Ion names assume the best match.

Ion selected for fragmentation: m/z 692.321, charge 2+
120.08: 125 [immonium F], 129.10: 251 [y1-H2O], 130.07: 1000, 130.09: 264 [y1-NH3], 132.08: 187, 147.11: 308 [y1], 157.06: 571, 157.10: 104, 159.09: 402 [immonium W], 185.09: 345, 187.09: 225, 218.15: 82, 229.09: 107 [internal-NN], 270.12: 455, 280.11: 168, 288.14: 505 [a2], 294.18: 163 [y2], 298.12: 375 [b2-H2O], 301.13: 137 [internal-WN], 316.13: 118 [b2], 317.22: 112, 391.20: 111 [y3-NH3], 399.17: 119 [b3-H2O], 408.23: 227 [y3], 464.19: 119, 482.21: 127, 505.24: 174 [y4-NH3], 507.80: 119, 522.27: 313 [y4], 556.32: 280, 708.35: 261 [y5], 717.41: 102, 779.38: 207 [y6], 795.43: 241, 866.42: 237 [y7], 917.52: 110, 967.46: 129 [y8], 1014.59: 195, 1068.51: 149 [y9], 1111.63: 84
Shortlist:
* EWTTSAWNNFK | high, 99%
Chemical formula: C64H86N16O19 | Calculated mass: 1382.6255 Da | Bond coverage: 9 of 10 | From protein: 2-oxoglutarate dehydrogenase, mitochondrial (tca-7, Q7SC30) | Protein positions: 748-758 | Protein's organism: Neurospora crassa | Observed mass: 1382.627 Da

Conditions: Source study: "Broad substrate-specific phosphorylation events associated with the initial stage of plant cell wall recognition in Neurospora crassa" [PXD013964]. Species of origin: Neurospora crassa. Conditions of this sample: strain: FGSC 2489; genotype: wild type; medium: Vogel's salts, pre-grown on 2% sucrose; treatment: D-xylose; dose: 2 mM; time: 2 minute. The protein sample was treated with trypsin for digestion. MS used: Q Exactive.